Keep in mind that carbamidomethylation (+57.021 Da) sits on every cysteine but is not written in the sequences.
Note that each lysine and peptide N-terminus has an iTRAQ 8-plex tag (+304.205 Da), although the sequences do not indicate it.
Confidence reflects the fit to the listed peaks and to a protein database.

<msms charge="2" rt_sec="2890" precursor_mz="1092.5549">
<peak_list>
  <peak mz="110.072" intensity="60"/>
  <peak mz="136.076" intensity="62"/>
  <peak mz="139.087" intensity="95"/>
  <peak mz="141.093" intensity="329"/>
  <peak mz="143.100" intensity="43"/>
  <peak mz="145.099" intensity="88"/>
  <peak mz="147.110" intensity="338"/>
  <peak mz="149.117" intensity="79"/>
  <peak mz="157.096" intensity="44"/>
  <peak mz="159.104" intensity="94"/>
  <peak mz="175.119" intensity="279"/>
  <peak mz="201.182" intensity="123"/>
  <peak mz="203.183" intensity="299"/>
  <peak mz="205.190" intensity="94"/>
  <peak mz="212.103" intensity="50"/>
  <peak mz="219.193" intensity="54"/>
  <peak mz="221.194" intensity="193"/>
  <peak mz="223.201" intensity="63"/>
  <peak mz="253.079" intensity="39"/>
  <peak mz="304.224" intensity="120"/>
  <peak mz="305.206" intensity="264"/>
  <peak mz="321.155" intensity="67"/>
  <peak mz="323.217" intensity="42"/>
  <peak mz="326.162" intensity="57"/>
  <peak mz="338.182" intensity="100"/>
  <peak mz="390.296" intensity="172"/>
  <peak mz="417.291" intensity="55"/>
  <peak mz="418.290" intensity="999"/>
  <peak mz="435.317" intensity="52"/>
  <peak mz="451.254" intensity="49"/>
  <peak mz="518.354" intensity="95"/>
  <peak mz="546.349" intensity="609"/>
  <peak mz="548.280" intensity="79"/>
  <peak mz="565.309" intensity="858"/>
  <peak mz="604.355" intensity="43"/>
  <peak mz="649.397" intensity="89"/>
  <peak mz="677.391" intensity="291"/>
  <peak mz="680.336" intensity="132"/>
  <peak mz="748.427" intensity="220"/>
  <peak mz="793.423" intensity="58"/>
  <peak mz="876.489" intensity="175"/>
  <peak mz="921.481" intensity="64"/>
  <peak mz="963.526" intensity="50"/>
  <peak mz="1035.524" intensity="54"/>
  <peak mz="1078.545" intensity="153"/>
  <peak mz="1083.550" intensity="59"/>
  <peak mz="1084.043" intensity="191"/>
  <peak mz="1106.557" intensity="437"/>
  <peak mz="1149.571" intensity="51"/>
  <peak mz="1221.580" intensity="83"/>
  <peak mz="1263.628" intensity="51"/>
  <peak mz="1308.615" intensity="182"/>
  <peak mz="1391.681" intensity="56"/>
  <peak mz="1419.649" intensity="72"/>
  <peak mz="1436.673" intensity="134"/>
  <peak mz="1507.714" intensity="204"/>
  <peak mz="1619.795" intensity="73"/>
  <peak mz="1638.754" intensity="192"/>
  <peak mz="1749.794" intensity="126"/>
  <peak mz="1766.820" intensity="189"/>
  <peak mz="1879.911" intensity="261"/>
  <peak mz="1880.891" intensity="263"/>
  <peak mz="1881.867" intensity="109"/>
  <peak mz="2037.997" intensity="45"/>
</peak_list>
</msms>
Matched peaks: imm(Y) at 136.076, y1 at 175.119, y2-17 at 321.155, y2 at 338.182, a1 at 390.296, b1 at 418.290, a2 at 518.354, b2 at 546.349, y4-17 at 548.280, y4 at 565.309, a3 at 649.397, b3 at 677.391, y5 at 680.336, b4 at 748.427, y6 at 793.423, b5 at 876.489, y7 at 921.481, b6 at 963.526, y8 at 1035.524, b7 at 1078.545, prec-18^2 at 1083.550, prec-17^2 at 1084.043, y9 at 1106.557, b8 at 1149.571, y10 at 1221.580, b9 at 1263.628, y11 at 1308.615, b10 at 1391.681, y12-17 at 1419.649, y12 at 1436.673, y13 at 1507.714, b12 at 1619.795, y14 at 1638.754, y15-17 at 1749.794, y15 at 1766.820
Possible sequences:
- LQMAQSDANQIN[+0.9840]NLYR, probability 99%
Theoretical neutral mass: 2183.0948 Da
Precursor error: +0.2 ppm
Matched intensity: 66%
Cleavages seen: 14 of 15
Order not fixed by the main ion series: N13-L14

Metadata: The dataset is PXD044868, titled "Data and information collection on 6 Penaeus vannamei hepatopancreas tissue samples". Species of origin: Penaeus vannamei. Recorded for this sample: material: hepatopancreas; treatment: white spot syndrome virus infection; time: 12 h post infection. Digestion was done with trypsin. Instrument = Q Exactive HF.